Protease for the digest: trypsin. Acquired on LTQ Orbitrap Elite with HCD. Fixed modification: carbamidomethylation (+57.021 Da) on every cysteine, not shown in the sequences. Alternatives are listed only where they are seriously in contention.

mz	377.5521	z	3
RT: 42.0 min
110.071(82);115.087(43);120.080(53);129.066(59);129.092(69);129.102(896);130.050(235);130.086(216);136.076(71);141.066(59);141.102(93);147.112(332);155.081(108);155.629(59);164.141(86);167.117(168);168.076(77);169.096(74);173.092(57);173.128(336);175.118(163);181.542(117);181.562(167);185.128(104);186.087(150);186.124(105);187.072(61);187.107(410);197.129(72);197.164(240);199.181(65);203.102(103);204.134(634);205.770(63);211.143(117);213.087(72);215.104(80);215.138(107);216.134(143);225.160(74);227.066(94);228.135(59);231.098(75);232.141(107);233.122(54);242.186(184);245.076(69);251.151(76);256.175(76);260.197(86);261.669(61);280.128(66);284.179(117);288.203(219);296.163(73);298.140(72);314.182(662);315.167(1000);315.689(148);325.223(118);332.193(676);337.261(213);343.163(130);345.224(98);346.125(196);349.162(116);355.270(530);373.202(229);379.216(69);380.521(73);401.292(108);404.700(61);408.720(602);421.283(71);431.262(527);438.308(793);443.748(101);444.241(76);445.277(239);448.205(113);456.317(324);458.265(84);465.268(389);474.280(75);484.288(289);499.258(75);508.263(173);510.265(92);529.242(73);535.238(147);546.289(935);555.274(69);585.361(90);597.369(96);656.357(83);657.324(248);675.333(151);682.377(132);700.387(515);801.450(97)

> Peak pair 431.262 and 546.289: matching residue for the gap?
Gap 115.027: aspartate (D), residue mass 115.027.

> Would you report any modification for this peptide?
The answer is no.

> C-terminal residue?
Residue: lysine (K).

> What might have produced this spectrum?
KLITEDVQGK
Match confidence: secure

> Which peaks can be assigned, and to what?
* 315.167 = y3-17
* 546.289 = y5
* 129.102 = y1-18
* 438.308 = b4-18
* 332.193 = y3
* 314.182 = y3-18
* 204.134 = y2
* 355.270 = b3
* 431.262 = y4
* 700.387 = b6
* 187.107 = y2-17
* 147.112 = y1
* 456.317 = b4
* 657.324 = y6-18
* 130.086 = y1-17
* 337.261 = b3-18
* 346.125 = TED internal
* 242.186 = b2
* 675.333 = y6
* 186.087 = QG internal
* 216.134 = y4(2+)
* 682.377 = b6-18
* 343.163 = DVQ internal
* 284.179 = b5-18(2+)
* 215.138 = IT internal
* 186.124 = y2-18
* 203.102 = TE-28 internal
* 227.066 = ED-18 internal
* 585.361 = b5
* 215.104 = DV internal
* 231.098 = TE internal
* 225.160 = b2-17
* 213.087 = TE-18 internal
* 197.129 = IT-18 internal
* 245.076 = ED internal
* 228.135 = VQ internal

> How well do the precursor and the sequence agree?
Theory gives m/z 377.5520; the error is then +0.2 ppm.

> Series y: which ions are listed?
y1, y2, y3, y4, y5 and y6.